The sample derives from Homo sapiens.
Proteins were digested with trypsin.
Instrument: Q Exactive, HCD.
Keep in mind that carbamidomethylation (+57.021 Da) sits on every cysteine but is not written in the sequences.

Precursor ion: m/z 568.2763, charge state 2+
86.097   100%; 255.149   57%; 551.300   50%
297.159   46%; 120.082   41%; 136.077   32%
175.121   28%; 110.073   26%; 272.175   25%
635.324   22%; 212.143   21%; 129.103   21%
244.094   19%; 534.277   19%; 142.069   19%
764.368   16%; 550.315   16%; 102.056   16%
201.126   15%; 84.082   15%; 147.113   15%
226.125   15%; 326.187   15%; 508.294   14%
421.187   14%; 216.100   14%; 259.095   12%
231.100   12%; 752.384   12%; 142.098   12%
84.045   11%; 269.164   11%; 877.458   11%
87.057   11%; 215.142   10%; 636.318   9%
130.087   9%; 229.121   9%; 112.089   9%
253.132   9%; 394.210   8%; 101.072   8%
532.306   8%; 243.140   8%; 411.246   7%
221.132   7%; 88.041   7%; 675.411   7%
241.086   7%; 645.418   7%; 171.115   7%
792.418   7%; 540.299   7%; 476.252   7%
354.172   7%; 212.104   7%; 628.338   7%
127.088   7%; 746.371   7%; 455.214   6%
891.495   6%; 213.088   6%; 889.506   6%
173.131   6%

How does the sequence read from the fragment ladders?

Precursor at m/z 568.2763 and 2+, hence neutral mass 1134.538 Da.

Here is the y series, read from the C-terminus and starting from water plus a proton (19.018):
y1 175.121: +156.103 = R
y3 421.187: +246.066 = a gap consistent with D + M
y4 534.277: +113.090 = L/I
y5 635.324: +101.047 = T
y6 764.368: +129.044 = E
y7 877.458: +113.090 = L/I
Gap from the last y ion to MH+: 258.09 = tentatively E + E

That gives [258.09]LETL[246.066]R; these steps do not settle the rest. Any L could be I.

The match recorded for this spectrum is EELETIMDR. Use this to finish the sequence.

Gap 258.09 -> EE (258.085)
Gap 246.066 -> MD (246.067)
The peptide's calculated mass is 1134.523 Da.

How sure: firm, 99%
Ions assigned: 175.121 is y(1) | 421.187 is y(3) | 534.277 is y(4) | 635.324 is y(5) | 764.368 is y(6) | 877.458 is y(7) | 259.095 is b(2) | 241.086 is b(2)-H2O | 354.172 is b(3)-H2O | 102.056 is a(1) | 231.100 is a(2) | 84.045 is E-H2O immonium | 86.097 is L/I immonium | 88.041 is D immonium | 112.089 is R-NH3 immonium